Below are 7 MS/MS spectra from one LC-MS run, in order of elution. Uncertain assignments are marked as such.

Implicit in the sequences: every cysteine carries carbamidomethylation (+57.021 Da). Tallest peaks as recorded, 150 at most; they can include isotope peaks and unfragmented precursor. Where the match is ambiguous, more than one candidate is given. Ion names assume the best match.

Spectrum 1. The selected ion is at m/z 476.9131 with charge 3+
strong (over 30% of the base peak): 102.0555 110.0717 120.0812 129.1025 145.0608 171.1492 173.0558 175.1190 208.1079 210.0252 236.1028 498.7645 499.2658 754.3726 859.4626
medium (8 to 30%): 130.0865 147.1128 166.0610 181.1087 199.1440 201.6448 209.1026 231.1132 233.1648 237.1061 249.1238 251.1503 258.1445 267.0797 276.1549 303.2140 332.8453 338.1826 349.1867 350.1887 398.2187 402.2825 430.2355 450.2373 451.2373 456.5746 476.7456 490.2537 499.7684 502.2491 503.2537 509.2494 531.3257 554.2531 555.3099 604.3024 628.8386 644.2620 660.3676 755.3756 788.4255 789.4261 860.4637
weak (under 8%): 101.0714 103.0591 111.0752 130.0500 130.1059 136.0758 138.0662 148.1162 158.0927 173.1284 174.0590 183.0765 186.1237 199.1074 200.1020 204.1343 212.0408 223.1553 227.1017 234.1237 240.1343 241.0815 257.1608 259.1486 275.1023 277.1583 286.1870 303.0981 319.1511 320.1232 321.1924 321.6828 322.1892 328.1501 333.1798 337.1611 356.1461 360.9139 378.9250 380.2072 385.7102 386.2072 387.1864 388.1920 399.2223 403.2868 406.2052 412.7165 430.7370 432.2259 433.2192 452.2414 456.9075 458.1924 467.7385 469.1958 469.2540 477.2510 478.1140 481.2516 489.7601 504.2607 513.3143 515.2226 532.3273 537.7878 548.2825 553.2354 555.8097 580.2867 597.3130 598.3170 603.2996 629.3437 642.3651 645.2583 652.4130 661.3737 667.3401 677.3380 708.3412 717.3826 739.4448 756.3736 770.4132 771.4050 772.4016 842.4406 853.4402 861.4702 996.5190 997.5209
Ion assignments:
y1 175.12
y2 303.21
y3 402.28
y3++ 201.64
y4 531.33
y5 660.37
y6 788.43
y7 859.46
y7++ 430.24
y8 996.52
y8++ 498.76
y8+++ 332.85
y9++ 555.31
y10++ 628.84
b1 173.06
b2 320.12
y1-NH3 158.09
y2-NH3 286.19
y4-H2O 513.31
y4-H2O++ 257.16
y5-H2O++ 321.68
y6-H2O 770.41
y6-NH3 771.41
y6-H2O++ 385.71
y7-NH3 842.44
y8-H2O++ 489.76
y8-NH3++ 490.25
a1 145.06
internal HA-CO 181.11
internal AQ 200.10
internal HA 209.10
internal LH-CO 223.16
internal LH 251.15
internal LHA 322.19
internal HAQ 337.16
internal FLH 398.22
internal FLHA 469.25
imm. Q 101.07
imm. E 102.06
imm. H 110.07
imm. F 120.08
imm. E isotope 103.06
imm. H isotope 111.08
b1 isotope 174.06
y8+++ isotope 333.18
internal FLH isotope 399.22
y3 isotope 403.29
y7++ isotope 430.74
y8++ isotope 499.27
y8++ 2nd isotope 499.77
y4 isotope 532.33
y9++ isotope 555.81
y10++ isotope 629.34
y5 isotope 661.37
y6-NH3 isotope 772.40
y6 isotope 789.43
y7 isotope 860.46
y7 2nd isotope 861.47
y8 isotope 997.52
Best hit: [Carbamyl]-EFLHAQEEVKR [99%]

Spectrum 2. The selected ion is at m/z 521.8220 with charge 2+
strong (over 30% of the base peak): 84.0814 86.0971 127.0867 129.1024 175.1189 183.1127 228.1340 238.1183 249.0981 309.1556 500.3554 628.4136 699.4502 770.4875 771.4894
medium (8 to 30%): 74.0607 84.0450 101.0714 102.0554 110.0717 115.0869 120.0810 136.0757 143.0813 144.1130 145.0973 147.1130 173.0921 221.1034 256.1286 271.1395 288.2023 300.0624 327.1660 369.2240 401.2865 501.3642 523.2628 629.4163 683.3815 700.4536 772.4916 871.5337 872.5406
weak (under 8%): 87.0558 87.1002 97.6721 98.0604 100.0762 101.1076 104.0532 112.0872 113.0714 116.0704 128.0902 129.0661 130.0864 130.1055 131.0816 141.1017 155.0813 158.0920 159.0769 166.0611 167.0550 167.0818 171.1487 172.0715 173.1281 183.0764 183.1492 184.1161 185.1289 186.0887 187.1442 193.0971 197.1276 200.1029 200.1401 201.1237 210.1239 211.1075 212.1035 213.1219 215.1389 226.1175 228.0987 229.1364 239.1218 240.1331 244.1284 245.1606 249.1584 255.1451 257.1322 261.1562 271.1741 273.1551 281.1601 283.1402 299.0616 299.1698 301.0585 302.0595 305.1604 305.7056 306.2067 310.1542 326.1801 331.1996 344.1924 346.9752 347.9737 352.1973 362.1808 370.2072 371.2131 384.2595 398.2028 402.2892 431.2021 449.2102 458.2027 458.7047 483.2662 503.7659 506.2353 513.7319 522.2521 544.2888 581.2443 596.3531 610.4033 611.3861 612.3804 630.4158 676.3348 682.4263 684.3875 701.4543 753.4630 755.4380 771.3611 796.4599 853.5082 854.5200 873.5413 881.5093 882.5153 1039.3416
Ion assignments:
y1 175.12
y2 288.20
y3 401.29
y4 500.36
y5 628.41
y6 699.45
y7 770.49
y8 871.53
b2 273.16
b3 344.19
b7 755.44
y1-NH3 158.09
y2-NH3 271.17
y3-NH3 384.26
y5-NH3 611.39
y6-NH3 682.43
y7-NH3 753.46
b2-H2O 255.15
b2-NH3 256.13
b3-H2O 326.18
b3-NH3 327.17
b4-NH3 398.20
a1 144.11
a2 245.16
internal TAA-H2O 226.12
internal TAA 244.13
internal AAQ 271.14
internal AQV 299.17
internal AAQV 370.21
imm. T 74.06
imm. Q-NH3 84.05
imm. K-NH3 84.08
imm. L/I 86.10
imm. Q 101.07
imm. K 101.11
imm. R-NH3 112.09
imm. L/I isotope 87.10
b2-NH3 isotope 257.13
internal AAQV isotope 371.21
y3 isotope 402.29
y5 isotope 629.42
y5 2nd isotope 630.42
y6 isotope 700.45
y6 2nd isotope 701.45
y7 isotope 771.49
y7 2nd isotope 772.49
y8 isotope 872.54
y8 2nd isotope 873.54
Best hit: [Carbamyl]-KTAAQVLIR [99%]

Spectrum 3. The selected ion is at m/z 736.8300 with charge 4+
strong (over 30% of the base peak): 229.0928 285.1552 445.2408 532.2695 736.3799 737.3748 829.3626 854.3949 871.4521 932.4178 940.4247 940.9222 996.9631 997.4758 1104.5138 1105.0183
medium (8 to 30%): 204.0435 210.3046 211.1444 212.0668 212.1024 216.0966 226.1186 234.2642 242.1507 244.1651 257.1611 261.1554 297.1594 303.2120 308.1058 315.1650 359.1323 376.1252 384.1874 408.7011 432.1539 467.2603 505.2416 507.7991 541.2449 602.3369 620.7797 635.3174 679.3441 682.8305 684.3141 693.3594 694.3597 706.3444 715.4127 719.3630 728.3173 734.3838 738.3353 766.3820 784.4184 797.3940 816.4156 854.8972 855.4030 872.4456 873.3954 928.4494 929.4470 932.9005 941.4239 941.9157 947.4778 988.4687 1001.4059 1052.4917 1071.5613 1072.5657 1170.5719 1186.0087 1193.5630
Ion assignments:
y4 445.24
y5 532.27
y6 679.34
y7 816.42
y7++ 408.70
y14++ 854.39
y16++ 940.42
y17++ 996.96
y19++ 1104.51
b3 315.17
y17-NH3++ 988.47
y18-NH3++ 1052.49
b3-H2O 297.16
internal CSQ 376.13
y14++ isotope 854.90
y14++ 2nd isotope 855.40
y16++ isotope 940.92
y16++ 2nd isotope 941.42
y19++ isotope 1105.02
Best hit: SLNN[Deamidated]FCSQIGDDRPISYCHFSPNSK [70%] / SLN[Deamidated]NFCSQIGDDRPISYCHFSPNSK [10%] / SLNNFCSQ[Deamidated]IGDDRPISYCHFSPNSK [5%]

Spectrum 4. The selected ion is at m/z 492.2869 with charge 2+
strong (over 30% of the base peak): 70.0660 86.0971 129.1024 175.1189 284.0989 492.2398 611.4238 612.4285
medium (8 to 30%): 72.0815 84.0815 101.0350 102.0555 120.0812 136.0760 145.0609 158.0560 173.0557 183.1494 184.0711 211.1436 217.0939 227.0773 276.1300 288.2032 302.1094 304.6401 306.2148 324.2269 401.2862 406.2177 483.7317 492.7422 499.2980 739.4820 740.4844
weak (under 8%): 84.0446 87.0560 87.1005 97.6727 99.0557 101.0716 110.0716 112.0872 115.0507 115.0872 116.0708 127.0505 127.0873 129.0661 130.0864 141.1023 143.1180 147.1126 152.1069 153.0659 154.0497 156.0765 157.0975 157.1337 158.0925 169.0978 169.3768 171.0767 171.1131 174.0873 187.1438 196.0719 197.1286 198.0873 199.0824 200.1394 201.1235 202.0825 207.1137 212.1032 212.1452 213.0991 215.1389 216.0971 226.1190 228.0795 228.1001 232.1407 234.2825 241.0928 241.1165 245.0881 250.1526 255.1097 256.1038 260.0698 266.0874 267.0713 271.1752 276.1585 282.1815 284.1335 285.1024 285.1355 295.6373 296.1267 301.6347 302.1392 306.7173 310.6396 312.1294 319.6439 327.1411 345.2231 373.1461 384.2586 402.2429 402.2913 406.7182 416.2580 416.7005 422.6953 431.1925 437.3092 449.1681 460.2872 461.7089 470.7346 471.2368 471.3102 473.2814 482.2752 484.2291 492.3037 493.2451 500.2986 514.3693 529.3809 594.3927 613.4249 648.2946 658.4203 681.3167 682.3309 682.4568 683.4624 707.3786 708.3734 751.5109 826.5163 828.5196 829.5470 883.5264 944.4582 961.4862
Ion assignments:
y1 175.12
y2 288.20
y3 401.29
y4 514.37
y5 611.42
y5++ 306.21
y6 682.46
y7 739.48
y8 826.52
b1 101.04
b2 158.06
b3 245.09
b4 302.11
b5 373.15
y1-NH3 158.09
y2-NH3 271.18
y3-NH3 384.26
y5-NH3 594.39
b3-H2O 227.08
b4-H2O 284.10
a3 217.09
internal GA-CO 101.07
internal GS-H2O 127.05
internal GA 129.07
internal AP-CO 141.10
internal GS 145.06
internal AP 169.10
internal PI-CO 183.15
internal GSG-H2O 184.07
internal SGA-H2O 198.09
internal GSG 202.08
internal PI 211.14
internal SGA 216.10
internal GAP 226.12
internal API 282.18
internal PIL 324.23
internal PILL 437.31
imm. P 70.07
imm. L/I 86.10
imm. R-NH3 112.09
imm. L/I isotope 87.10
internal PI isotope 212.15
b3-H2O isotope 228.08
b4-H2O isotope 285.10
y5++ isotope 306.72
y3 isotope 402.29
y5 isotope 612.43
y6 isotope 683.46
y7 isotope 740.48
Best hit: [Carbamyl]-GGSGAPILLR [99%]

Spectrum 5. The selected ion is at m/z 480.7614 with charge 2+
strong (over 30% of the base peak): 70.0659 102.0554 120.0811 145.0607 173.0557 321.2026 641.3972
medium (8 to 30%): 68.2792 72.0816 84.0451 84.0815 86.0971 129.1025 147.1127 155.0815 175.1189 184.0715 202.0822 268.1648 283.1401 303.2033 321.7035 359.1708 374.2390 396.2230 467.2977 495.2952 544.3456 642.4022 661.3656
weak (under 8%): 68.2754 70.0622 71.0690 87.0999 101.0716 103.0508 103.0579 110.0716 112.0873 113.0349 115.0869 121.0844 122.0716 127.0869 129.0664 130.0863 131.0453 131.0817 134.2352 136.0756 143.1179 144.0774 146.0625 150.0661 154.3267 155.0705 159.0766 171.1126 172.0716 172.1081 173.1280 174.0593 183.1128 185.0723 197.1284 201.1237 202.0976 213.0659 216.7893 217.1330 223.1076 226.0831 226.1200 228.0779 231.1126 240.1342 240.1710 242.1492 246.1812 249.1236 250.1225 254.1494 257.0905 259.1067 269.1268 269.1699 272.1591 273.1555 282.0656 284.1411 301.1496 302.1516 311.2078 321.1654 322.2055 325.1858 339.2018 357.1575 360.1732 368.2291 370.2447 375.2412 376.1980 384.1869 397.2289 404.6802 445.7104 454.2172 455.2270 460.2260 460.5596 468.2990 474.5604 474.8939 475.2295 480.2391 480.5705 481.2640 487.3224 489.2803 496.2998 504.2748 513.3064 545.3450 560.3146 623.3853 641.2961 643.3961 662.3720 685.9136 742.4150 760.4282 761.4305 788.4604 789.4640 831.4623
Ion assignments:
y1 147.11
y2 246.18
y3 303.20
y4 374.24
y5 487.32
y6 544.35
y7 641.40
y7++ 321.20
y8 788.46
b1 173.06
y1-H2O 129.10
y1-NH3 130.09
a1 145.06
internal AG-CO 101.07
internal PG-CO 127.09
internal AG 129.07
internal GL-CO 143.12
internal PG 155.08
internal GL 171.11
internal GLA 242.15
internal PGL 268.16
internal FPG 302.15
internal PGLA 339.20
internal PGLAG 396.22
internal PGLAGV 495.30
imm. P 70.07
imm. V 72.08
imm. E-H2O 84.05
imm. K-NH3 84.08
imm. L/I 86.10
imm. E 102.06
imm. F 120.08
imm. P isotope 71.07
imm. L/I isotope 87.10
imm. E isotope 103.06
imm. F isotope 121.08
a1 isotope 146.06
b1 isotope 174.06
internal PGL isotope 269.17
y7++ isotope 321.70
y7++ 2nd isotope 322.21
y4 isotope 375.24
internal PGLAG isotope 397.23
internal PGLAGV isotope 496.30
y6 isotope 545.35
y7 isotope 642.40
y8 isotope 789.46
Best hit: [Carbamyl]-EFPGLAGVK [99%]

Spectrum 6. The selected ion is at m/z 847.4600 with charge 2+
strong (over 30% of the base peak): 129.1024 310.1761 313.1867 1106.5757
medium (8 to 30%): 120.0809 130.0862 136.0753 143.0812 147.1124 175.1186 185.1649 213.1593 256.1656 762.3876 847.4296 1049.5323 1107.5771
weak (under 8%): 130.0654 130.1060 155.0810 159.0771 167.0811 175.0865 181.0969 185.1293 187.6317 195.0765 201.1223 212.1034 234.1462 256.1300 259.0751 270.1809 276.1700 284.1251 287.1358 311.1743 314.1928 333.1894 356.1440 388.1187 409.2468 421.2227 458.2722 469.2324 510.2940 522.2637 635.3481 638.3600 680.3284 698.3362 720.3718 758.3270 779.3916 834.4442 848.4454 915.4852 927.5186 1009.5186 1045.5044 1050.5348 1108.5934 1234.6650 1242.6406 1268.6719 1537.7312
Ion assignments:
y1 147.11
y2 310.18
y3 409.25
y4 510.29
y5 638.36
y8 1009.52
y9 1106.58
y10 1234.67
b1 143.08
b2 256.17
b3 313.19
y1-H2O 129.10
y1-NH3 130.09
internal TV 201.12
internal FK 276.17
internal GFK 333.19
internal PEE 356.14
internal PEEI 469.23
internal PEEIQT 698.34
imm. F 120.08
imm. Y 136.08
y1-H2O isotope 130.11
b3 isotope 314.19
y9 isotope 1107.58
Best hit: [Carbamyl]-VIGFKPEEIQTVYK [99%]

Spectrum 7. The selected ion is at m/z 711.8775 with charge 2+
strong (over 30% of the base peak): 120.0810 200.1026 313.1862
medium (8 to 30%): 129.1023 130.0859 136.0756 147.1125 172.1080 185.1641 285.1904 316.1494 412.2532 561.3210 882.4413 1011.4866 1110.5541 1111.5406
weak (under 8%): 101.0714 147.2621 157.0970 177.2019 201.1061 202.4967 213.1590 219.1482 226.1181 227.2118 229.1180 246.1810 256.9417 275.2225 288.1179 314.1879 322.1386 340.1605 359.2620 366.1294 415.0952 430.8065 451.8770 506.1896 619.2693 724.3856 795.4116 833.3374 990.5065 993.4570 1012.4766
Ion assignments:
y1 147.11
y2 246.18
y3 359.26
y5 561.32
y6 724.39
y7 795.41
y8 882.44
y9 1011.49
y10 1110.55
b2 200.10
b3 313.19
b4 412.25
y1-H2O 129.10
y1-NH3 130.09
a2 172.11
a3 285.19
internal VI-CO 185.16
internal VI 213.16
internal VE 229.12
internal ESA 288.12
internal VES 316.15
internal SAY 322.14
internal YSD 366.13
imm. Y 136.08
b2 isotope 201.11
b3 isotope 314.19
Best hit: [Carbamyl]-GVIVESAYSDIVK [99%]

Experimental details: Taxonomy: Homo sapiens. Experimental condition: material: lung tissue; clinical group: lung squamous cell carcinoma tumor; method: label-free LC-MS/MS, Q Exactive, basic reversed-phase fractionation; fraction: bRPLC fraction 02. Digestion protease: trypsin. Fragmentation mode: HCD.